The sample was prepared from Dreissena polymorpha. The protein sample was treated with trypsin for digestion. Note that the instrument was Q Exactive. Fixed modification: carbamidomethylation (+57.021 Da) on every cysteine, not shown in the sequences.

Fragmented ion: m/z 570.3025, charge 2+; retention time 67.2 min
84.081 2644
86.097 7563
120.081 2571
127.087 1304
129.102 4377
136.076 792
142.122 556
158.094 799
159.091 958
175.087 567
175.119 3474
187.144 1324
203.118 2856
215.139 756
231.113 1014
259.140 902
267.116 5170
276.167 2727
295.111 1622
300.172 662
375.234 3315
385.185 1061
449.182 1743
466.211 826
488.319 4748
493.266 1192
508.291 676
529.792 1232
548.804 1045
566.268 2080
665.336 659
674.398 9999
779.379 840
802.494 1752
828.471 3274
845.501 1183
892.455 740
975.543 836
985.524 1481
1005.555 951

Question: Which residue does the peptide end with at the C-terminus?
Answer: Residue: arginine (R).

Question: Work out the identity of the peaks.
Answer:
ion	m/z
y1	175.119
y2	276.167
y3	375.234
y4	488.319
y5	674.398
y6	845.501
b2	295.111
b3	466.211
y1-NH3	158.094
y2-NH3	259.140
y6-NH3	828.471
y7-NH3	975.543
b2-CH4SO	231.113
b3-NH3	449.182
a2	267.116
internal WL	300.172
imm. L/I	86.097
imm. F	120.081
imm. W	159.091

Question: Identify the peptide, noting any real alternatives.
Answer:
  M[Oxidation]FK[Carbamyl]WLVTR: high

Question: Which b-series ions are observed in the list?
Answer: b2 and b3.

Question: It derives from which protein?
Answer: Myosin motor domain-containing protein (DPMN_026642, A0A9D4RDQ0), residues 333 to 340.

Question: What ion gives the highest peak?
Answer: mz=674.398; ion=y5; description=the last 5 residues (WLVTR), charge 1+

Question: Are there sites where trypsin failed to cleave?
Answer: The peptide contains none.